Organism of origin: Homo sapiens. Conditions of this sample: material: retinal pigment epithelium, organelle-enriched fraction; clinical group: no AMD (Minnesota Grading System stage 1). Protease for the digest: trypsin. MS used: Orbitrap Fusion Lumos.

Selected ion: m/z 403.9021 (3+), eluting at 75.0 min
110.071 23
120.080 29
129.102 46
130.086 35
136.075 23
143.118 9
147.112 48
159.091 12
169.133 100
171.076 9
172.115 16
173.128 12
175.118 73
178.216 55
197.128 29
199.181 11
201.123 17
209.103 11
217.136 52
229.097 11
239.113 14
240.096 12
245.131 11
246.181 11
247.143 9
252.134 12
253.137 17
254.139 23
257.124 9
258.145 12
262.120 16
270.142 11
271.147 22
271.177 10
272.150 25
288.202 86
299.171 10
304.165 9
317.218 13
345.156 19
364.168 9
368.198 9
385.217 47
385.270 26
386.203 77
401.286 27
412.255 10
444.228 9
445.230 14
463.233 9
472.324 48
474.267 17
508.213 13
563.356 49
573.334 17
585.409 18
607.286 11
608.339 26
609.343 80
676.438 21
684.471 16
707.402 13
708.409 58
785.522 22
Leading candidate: TDAHTVLALIR (confidence 99%)
Calculated mass: 1208.6877 Da; Mass error: -2.7 ppm; Cleavages seen: 7 of 10; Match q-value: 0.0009; Order not shown by the fragments: T1-H4
Matched peaks: 110.071 = immonium H; 175.118 = y1; 271.177 = y2-NH3; 288.202 = y2; 401.286 = y3; 472.324 = y4; 508.213 = b5-H2O; 585.409 = y5; 607.286 = b6-H2O; 684.471 = y6; 785.522 = y7